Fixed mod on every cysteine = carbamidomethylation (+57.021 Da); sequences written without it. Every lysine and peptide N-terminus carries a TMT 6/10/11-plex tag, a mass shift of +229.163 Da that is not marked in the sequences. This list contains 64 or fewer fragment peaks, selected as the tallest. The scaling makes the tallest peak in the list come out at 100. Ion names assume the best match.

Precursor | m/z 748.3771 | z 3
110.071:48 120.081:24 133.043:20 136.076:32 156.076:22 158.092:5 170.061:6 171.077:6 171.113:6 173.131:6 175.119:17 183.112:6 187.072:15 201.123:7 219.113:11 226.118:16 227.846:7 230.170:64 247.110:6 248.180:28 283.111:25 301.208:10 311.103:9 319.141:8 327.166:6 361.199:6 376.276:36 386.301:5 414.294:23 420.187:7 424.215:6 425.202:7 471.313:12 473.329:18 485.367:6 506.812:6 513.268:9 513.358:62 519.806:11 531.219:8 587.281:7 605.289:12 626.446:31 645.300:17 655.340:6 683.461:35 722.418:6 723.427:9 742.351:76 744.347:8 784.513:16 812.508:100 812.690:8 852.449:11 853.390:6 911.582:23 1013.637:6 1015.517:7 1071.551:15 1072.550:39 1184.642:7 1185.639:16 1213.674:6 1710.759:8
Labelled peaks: imm H = 110.071, imm C(cam) = 133.043, imm Y = 136.076, y1 = 156.076, IG internal = 171.113, VT-H2O internal = 183.112, GE internal = 187.072, VT internal = 201.123, QP internal = 226.118, tag ion = 230.170, b1 = 301.208, y2 = 319.141, PQT internal = 327.166, a2 = 386.301, b2 = 414.294, y3 = 420.187, a3 = 485.367, b3 = 513.358, y4-NH3 = 531.219, PPQTY internal = 587.281, b4 = 626.446, y5 = 645.300, b5 = 683.461, y6 = 742.351, a6 = 784.513, b6 = 812.508, y7-NH3 = 853.390, b7 = 911.582
Top hit: ALVIGEVTSGGCQPPQTYH - 90%
PTMs: only the fixed ones | Matched intensity: 62% | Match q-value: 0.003 | Protein: Retinol-binding protein 3 (RBP3, P10745) | Taxon: Homo sapiens | Measured neutral mass: 2242.109 Da

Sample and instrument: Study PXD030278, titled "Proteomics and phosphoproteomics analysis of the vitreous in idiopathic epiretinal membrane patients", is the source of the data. The sample was prepared from Homo sapiens. Experimental condition: material: vitreous humor. Proteins were digested with trypsin. Acquisition details: instrument Orbitrap Exploris 480, fragmentation HCD.